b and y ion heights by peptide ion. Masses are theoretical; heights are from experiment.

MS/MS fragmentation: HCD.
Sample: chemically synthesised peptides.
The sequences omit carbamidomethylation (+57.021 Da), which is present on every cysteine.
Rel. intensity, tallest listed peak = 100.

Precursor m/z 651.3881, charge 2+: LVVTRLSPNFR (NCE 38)
175.119 100 y1
213.160 99 b2
312.228 13 b3
322.187 11 y2
445.254 4 y7²⁺
495.778 7 y8²⁺
533.283 38 y4
545.312 11 y9²⁺
569.377 23 b5
594.846 4 y10²⁺
620.315 48 y5
733.399 63 y6
769.493 34 b7
980.589 28 b9
1127.657 4 b10

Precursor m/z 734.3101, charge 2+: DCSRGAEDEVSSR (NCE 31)
175.119 7 y1
262.151 1 y2
276.065 4 b2
349.183 4 y3
448.251 11 y4
510.688 2 b9²⁺
519.198 6 b4
553.265 1 y10²⁺
577.294 28 y5
596.781 4 y11²⁺
647.254 1 b12²⁺
647.257 1 b6
676.797 100 y12²⁺
692.321 7 y6
776.299 7 b7
821.364 3 y7
891.326 25 b8
949.422 14 y9
1020.369 11 b9
1119.437 6 b10
1206.469 2 b11
1293.501 2 b12

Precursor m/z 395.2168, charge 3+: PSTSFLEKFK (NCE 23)
147.113 8 y1
185.092 8 b2
211.642 3 y3²⁺
276.163 5 y4²⁺
294.181 12 y2
332.705 14 y5²⁺
373.172 15 b4
406.239 5 y6²⁺
422.276 12 y3
449.755 11 y7²⁺
500.279 31 y8²⁺
519.269 3 b9²⁺
520.240 28 b5
543.795 100 y9²⁺
551.319 66 y4
633.324 2 b6
664.403 21 y5
762.367 2 b7
811.471 6 y6
898.503 9 y7

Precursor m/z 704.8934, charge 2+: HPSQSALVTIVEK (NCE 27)
147.113 11 y1
235.119 100 b2
276.155 12 y2
322.151 1 b3
375.224 12 y3
410.719 2 b8²⁺
450.210 1 b4
461.243 7 b9²⁺
488.308 4 y4
517.785 7 b10²⁺
567.319 3 b11²⁺
589.356 7 y5
608.279 2 b6
636.364 76 y12²⁺
688.424 5 y6
721.363 3 b7
801.508 5 y7
820.431 6 b8
872.545 4 y8
921.479 7 b9
959.577 7 y9
1034.563 14 b10
1087.636 9 y10
1133.631 8 b11
1174.668 64 y11
1262.674 7 b12
1271.721 17 y12

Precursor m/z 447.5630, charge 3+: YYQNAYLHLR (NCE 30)
175.119 29 y1
213.135 15 y3²⁺
269.677 10 y4²⁺
288.203 38 y2
327.134 14 b2
351.208 16 y5²⁺
386.727 15 y6²⁺
425.262 100 y3
443.748 15 y7²⁺
455.193 4 b3
507.778 11 y8²⁺
538.346 99 y4
569.235 4 b4
583.785 1 b9²⁺
589.309 17 y9²⁺
640.273 7 b5
701.409 75 y5
772.446 58 y6
886.489 81 y7
1014.548 4 y8

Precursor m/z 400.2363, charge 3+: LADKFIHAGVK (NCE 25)
147.113 14 y1
185.128 17 b2
246.181 2 y2
256.153 7 y5²⁺
300.155 2 b3
303.203 8 y3
312.695 1 y6²⁺
374.240 24 y4
386.229 4 y7²⁺
413.235 9 b7²⁺
428.250 1 b4
448.753 4 b8²⁺
450.277 30 y8²⁺
477.264 14 b9²⁺
507.790 56 y9²⁺
511.299 21 y5
526.798 5 b10²⁺
543.309 100 y10²⁺
575.319 6 b5
624.383 18 y6
688.403 4 b6
771.451 33 y7
825.462 1 b7
899.546 2 y8
953.520 1 b9

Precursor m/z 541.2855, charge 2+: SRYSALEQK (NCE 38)
147.113 30 y1
244.140 10 b2
259.153 5 y4²⁺
275.171 12 y2
283.140 1 b5²⁺
339.682 2 b6²⁺
404.214 4 y3
407.204 2 b3
494.236 8 b4
497.769 1 y8²⁺
517.298 2 y4
565.273 67 b5
588.335 2 y5
675.367 3 y6
678.357 73 b6
807.400 100 b7
838.430 3 y7
935.458 15 b8

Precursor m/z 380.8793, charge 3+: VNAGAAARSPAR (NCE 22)
175.119 1 y1
214.119 13 b2
285.156 3 b3
329.193 2 y6²⁺
342.177 1 b4
343.209 1 y3
356.198 1 b8²⁺
364.712 8 y7²⁺
400.230 10 y8²⁺
413.214 1 b5
428.741 31 y9²⁺
430.241 1 y4
464.260 100 y10²⁺
521.281 97 y11²⁺
711.390 1 b8

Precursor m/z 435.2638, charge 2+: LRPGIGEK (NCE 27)
147.113 100 y1
270.192 45 b2
333.177 26 y3
378.722 11 y7²⁺
537.351 27 b5
594.372 24 b6
600.335 92 y6
723.415 98 b7

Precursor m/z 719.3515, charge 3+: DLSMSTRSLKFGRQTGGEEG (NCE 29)
205.082 5 y2
229.118 27 b2
316.150 12 b3
583.283 3 y11²⁺
633.829 5 b11²⁺
662.340 3 b12²⁺
683.341 3 y13²⁺
740.390 3 b13²⁺
804.420 3 b14²⁺
811.916 3 y15²⁺
855.432 21 y16²⁺
878.404 3 b8
890.396 8 y9
911.965 13 b17²⁺
920.952 21 y17²⁺
964.468 100 y18²⁺
976.486 35 b18²⁺
991.488 7 b9
1037.465 12 y10
1041.008 2 b19²⁺
1119.583 3 b10
1165.560 2 y11

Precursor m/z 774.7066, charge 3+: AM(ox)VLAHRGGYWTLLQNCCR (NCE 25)
219.080 37 b2
318.148 15 b3
536.771 14 b10²⁺
609.223 42 y4
629.811 24 b11²⁺
639.328 14 b6
680.335 52 b12²⁺
736.877 69 b13²⁺
793.419 23 b14²⁺
850.366 61 y6
857.448 40 b15²⁺
910.925 18 y14²⁺
946.444 97 y15²⁺
963.450 20 y7
1002.986 91 y16²⁺
1052.520 100 y17²⁺
1064.498 40 y8

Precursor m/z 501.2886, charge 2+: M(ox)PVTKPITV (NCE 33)
118.086 29 y1
219.134 100 y2
245.095 31 b2
332.218 1 y3
335.683 4 b6²⁺
344.164 38 b3
392.225 5 b7²⁺
427.771 25 y8²⁺
429.271 64 y4
442.749 8 b8²⁺
445.212 10 b4
557.366 19 y5
573.307 9 b5
658.413 38 y6
670.359 4 b6
757.482 25 y7
783.443 11 b7
854.535 26 y8
884.491 4 b8